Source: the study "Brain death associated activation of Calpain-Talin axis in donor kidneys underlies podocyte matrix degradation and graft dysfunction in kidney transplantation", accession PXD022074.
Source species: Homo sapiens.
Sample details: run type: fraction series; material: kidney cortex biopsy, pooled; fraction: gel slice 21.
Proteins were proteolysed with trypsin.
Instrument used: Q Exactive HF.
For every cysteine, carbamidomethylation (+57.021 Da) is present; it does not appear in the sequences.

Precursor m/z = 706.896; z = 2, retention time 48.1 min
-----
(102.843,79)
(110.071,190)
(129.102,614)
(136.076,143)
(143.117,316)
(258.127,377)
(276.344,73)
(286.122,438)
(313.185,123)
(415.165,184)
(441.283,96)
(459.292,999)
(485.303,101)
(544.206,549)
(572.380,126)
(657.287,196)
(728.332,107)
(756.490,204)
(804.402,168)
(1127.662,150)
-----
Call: [Delta:H(2)C(2)]-VCEEIAIIPSKK, 90%
Calculated monoisotopic mass: 1411.7745 Da | Share of listed intensity explained: 80% | Measured neutral mass: 1411.777 Da | Stretches of unproven order: V1-C2, P9-K12
Fragment annotation: 129.10 -> y1-H2O, 258.13 -> a2, 286.12 -> b2, 313.19 -> internal PSK, 415.17 -> b3, 441.28 -> y4-H2O, 459.29 -> y4, 544.21 -> b4, 572.38 -> y5, 657.29 -> b5, 728.33 -> b6, 756.49 -> y7, 1127.66 -> y10